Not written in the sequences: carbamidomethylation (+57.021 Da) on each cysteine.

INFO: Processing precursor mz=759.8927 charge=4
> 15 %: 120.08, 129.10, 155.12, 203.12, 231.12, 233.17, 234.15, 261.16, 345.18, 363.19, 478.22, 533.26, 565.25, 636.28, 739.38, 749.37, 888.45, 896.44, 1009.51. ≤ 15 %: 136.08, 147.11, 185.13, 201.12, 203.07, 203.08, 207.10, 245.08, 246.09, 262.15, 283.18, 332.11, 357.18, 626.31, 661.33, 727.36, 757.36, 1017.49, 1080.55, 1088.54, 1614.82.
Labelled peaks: 147.11 is y1 +K, 234.15 is y2 +S, 363.19 is y3 +E, 478.22 is y4 +D, 565.25 is y5 +S, 636.28 is y6 +A, 749.37 is y7 +L, 896.44 is y8 +F, 1009.51 is y9 +L, 1080.55 is y10 +A, 231.12 is b2 +VM, 888.45 is b9, 1614.82 is b16, 129.10 is y1-H2O, 345.18 is y3-H2O, 757.36 is b8-H2O, 203.12 is a2, 185.13 is int AL, 201.12 is int IS, 203.07 is int DS, 203.08 is int MA, 233.17 is int LF-CO, 245.08 is int ED, 261.16 is int LF, 283.18 is int PGK, 332.11 is int SDE, 357.18 is int AGLD, 626.31 is int PGKVED, 120.08 is Imm-F
Top hit: VMAGLDSTITPGKVEDISAAALFLASDESK, 90%
Chemical formula: C132H218N32O47S
Monoisotopic mass: 3035.5373 Da
Mass error: +1.5 ppm
Explained intensity: 82%
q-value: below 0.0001
From protein: Oxidoreductase, short chain dehydrogenase/reductase family protein (FUT82_04375, A0A0B7GW07)
Measured neutral mass: 3035.542 Da
Order not fixed by the main ion series: V1-M2, A3-I9, T10-D16, I17-A20

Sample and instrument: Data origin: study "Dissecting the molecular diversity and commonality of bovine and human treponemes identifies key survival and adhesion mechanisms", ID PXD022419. Conditions of this sample: material: cell pellet. Digestion of the proteins employed trypsin. The instrument used was Q Exactive.